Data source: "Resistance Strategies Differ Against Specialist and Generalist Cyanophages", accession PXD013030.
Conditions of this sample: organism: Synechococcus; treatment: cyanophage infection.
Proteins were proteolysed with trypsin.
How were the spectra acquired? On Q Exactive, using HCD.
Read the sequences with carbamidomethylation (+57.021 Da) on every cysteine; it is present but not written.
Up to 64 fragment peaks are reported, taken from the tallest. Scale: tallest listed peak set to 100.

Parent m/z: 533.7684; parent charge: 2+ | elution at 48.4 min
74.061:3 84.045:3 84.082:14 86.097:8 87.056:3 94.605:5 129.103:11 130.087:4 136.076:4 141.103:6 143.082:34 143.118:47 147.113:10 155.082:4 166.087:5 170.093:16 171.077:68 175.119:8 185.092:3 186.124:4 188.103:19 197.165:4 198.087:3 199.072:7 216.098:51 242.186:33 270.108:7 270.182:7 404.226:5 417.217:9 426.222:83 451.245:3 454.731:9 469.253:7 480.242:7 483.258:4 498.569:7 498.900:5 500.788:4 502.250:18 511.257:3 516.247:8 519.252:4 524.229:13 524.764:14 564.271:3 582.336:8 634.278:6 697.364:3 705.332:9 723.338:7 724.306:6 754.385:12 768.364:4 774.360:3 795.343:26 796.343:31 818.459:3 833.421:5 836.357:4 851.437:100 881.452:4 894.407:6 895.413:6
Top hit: no confident match